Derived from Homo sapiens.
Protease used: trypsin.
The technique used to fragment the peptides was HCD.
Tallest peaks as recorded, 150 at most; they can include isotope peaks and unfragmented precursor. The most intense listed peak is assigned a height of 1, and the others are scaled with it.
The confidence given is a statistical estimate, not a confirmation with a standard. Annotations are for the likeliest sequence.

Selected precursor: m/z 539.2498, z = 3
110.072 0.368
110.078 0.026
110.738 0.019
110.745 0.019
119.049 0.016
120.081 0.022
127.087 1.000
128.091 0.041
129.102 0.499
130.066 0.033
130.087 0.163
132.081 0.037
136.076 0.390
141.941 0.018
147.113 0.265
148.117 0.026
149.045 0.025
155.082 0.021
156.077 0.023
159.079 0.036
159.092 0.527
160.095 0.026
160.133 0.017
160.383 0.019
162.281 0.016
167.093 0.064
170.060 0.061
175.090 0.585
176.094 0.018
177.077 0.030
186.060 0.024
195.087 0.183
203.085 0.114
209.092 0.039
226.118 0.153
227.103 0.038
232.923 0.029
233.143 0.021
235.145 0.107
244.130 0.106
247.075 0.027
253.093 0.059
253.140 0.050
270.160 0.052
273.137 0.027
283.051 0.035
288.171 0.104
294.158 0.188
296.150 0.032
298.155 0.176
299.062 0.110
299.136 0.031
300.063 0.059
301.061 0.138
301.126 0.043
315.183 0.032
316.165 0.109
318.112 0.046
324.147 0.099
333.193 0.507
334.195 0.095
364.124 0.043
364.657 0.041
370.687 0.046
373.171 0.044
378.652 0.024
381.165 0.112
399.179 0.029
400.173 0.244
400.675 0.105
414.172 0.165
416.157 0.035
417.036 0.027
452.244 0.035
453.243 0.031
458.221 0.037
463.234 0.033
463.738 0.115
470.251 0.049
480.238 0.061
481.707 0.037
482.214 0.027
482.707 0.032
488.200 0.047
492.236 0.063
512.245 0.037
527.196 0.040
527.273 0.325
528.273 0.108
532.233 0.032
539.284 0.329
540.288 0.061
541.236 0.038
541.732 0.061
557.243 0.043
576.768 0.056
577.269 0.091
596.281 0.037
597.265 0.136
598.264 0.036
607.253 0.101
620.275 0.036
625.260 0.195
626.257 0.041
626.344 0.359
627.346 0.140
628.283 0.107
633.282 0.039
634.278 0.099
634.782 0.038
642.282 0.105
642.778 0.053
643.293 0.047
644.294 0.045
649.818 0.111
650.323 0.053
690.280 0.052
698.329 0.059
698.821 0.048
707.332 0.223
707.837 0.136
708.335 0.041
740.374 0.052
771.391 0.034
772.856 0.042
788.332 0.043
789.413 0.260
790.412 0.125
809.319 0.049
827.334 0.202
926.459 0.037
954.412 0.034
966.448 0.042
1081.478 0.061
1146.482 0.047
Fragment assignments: [(147.113, "y1"), (333.193, "y2"), (470.251, "y3"), (527.273, "y4"), (626.344, "y5"), (789.413, "y6"), (926.459, "y7"), (463.738, "y7^2+"), (649.818, "y10^2+"), (707.332, "y11^2+"), (772.856, "y12^2+"), (203.085, "b2"), (318.112, "b3"), (690.280, "b6"), (827.334, "b7"), (414.172, "b7^2+"), (1146.482, "b10"), (642.282, "b11^2+"), (129.102, "y1-H2O"), (130.087, "y1-NH3"), (315.183, "y2-H2O"), (316.165, "y2-NH3"), (452.244, "y3-H2O"), (512.245, "y8-H2O^2+"), (576.768, "y9-H2O^2+"), (698.329, "y11-H2O^2+"), (698.821, "y11-NH3^2+"), (557.243, "b5-H2O"), (809.319, "b7-H2O"), (633.282, "b11-H2O^2+"), (175.090, "a2"), (167.093, "int GH-CO"), (195.087, "int GH"), (244.130, "int N[Deamidated]K"), (247.075, "int MN[Deamidated]"), (253.093, "int DH"), (294.158, "int VGH"), (296.150, "int HW-CO"), (324.147, "int HW"), (373.171, "int N[Deamidated]KE"), (381.165, "int GHW"), (416.157, "int DHY"), (480.238, "int VGHW"), (488.200, "int N[Deamidated]KED"), (110.072, "Imm-H"), (136.076, "Imm-Y"), (159.092, "Imm-W"), (148.117, "y1 isotope"), (160.095, "Imm-W isotope"), (176.094, "a2 isotope"), (334.195, "y2 isotope"), (528.273, "y4 isotope"), (627.346, "y5 isotope"), (642.778, "b11^2+ isotope"), (650.323, "y10^2+ isotope"), (707.837, "y11^2+ isotope"), (708.335, "y11^2+ 2nd isotope"), (790.412, "y6 isotope")]
Call: AMN[Deamidated]KEDHYVGHWK
P(correct): 0.99
PTMs: deamidation on N3
Monoisotopic mass: 1614.7249 Da
Precursor error: +1.6 ppm
Observed mass: 1614.728 Da
Residues the ladder does not order: K4-D6